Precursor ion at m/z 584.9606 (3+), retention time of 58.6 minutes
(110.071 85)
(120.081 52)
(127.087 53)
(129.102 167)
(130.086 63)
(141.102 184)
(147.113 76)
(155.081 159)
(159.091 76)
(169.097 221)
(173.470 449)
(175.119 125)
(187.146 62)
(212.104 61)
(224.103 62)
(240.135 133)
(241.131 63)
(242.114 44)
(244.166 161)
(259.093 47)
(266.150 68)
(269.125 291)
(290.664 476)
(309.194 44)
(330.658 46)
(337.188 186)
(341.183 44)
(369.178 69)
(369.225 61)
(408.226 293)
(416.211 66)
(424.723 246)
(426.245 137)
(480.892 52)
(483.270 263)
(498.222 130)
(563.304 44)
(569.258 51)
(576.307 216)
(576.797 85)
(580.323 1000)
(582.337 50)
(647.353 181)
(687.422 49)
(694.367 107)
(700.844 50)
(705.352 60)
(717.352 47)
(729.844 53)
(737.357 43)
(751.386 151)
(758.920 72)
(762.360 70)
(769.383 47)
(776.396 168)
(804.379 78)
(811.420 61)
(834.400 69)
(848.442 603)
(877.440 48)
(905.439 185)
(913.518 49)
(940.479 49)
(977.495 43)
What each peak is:
175.119	y1
369.225	y3
426.245	y4
483.270	y5
580.323	y6
290.664	y6^2
694.367	y7
751.386	y8
848.442	y9
424.723	y9^2
977.495	y10
169.097	b2
266.150	b3
337.188	b4
408.226	b5
576.307	b7
647.353	b8
776.396	b9
905.439	b10
563.304	y6-NH3
416.211	y9-NH3^2
141.102	a2
309.194	a4
877.440	a10
127.087	int. PG-CO
155.081	int. PG
212.104	int. NP
240.135	int. PAA
259.093	int. EE
269.125	int. PGN
369.178	int. PAAE
498.222	int. PAAEE
Sequence: APPAAPAAEEPGNPGGPPR, near certain, 99%
Modified residues: none; Chemical formula: C76H117N23O25; Error: +0.5 ppm; Intensity explained: 71%; Backbone bonds with an ion: 15 of 18; Observed mass: 1751.860 Da; Order not shown by the fragments: A1-P2, P6-A7

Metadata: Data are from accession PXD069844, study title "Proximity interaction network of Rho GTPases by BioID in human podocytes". The specimen is from Homo sapiens. Conditions of this sample: material: immortalized podocytes, streptavidin pulldown; treatment: BioID bait Rac1; genotype: nucleotide-free mutant. Protein digestion was performed with trypsin. Which instrument? Orbitrap Fusion.